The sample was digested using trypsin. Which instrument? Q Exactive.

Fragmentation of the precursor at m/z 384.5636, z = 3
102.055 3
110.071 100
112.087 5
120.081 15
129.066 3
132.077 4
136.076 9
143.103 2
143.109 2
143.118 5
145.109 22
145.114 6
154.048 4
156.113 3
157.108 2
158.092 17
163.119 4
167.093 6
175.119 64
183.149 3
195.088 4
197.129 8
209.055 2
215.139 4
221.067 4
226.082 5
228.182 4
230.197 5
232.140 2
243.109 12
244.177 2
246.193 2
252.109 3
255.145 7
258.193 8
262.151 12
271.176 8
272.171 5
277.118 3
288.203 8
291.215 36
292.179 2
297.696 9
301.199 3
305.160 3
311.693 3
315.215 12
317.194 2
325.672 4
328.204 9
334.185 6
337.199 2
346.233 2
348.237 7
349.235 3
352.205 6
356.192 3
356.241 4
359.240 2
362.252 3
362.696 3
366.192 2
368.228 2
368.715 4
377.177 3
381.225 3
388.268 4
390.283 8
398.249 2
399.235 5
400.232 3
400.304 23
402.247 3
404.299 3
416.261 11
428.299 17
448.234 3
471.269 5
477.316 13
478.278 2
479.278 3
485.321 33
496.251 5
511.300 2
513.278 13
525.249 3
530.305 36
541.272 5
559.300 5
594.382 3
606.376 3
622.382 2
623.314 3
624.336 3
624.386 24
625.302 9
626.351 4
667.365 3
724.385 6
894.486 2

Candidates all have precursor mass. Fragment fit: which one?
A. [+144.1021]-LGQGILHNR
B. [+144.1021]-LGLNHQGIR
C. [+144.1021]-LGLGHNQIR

[+144.1021]-LGLGHNQIR (C). The matched b and y ions number 4 for A, 8 for B and 16 for C.

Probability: 0.99
Assigned peaks:
110.07 immonium H
112.09 immonium R-NH3
145.11 whole tag
157.11 y(1)-H2O
158.09 y(1)-NH3
167.09 internal-GH-CO
175.12 y(1)
195.09 internal-GH
230.20 a(1)
243.11 internal-NQ
252.11 internal-HN
258.19 b(1)
271.18 y(2)-NH3
288.20 y(2)
311.69 b(5)++
315.22 b(2)
325.67 y(5)-NH3++
334.19 y(5)++
356.19 internal-NQI
362.70 y(6)++
368.72 b(6)++
398.25 y(3)-H2O
399.24 y(3)-NH3
400.30 a(3)
416.26 y(3)
428.30 b(3)
485.32 b(4)
513.28 y(4)-NH3
530.31 y(4)
594.38 a(5)
622.38 b(5)
667.37 y(5)
724.39 y(6)
894.49 y(8)